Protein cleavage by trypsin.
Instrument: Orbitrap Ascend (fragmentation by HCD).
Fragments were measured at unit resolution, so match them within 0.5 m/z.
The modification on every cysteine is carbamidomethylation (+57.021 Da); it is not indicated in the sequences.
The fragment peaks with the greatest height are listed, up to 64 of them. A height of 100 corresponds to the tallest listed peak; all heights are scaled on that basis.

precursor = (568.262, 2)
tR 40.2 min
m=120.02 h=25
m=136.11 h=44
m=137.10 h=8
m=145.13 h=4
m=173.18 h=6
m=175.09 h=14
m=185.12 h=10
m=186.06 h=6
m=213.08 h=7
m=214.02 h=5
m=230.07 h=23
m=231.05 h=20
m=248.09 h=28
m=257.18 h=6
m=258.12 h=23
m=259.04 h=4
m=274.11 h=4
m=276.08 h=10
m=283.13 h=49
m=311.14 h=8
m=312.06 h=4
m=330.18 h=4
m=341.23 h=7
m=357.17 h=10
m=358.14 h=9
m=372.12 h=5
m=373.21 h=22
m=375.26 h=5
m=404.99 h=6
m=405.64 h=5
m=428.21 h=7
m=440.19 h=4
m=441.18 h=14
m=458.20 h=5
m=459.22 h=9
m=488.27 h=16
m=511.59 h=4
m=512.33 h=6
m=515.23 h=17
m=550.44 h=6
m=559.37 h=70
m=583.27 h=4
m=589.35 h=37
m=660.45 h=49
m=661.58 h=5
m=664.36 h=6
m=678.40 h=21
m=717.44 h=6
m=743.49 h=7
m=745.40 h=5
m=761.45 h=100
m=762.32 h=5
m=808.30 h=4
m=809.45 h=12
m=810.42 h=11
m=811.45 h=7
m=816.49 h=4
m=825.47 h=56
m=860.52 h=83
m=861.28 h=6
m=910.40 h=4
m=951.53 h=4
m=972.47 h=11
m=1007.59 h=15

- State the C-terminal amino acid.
  Residue: lysine (K).

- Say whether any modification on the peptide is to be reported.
  Yes. Reportable: a heavy SILAC label on K9.

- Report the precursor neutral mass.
  From (m/z − 1.00728) × 2 we get 1134.509 Da.

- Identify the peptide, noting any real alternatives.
  YFFYSSGEK(+8)
Confidence: 99%

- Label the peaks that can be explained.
  F immonium 120.02 | y5^2 258.12 | a2 283.13 | b2 311.14 | y3 341.23 | y4 428.21 | b3-H2O 440.19 | b3 458.20 | y5 515.23 | prec-H2O^2 559.37 | y6 678.40 | y7-NH3 808.30 | y7 825.47 | y8 972.47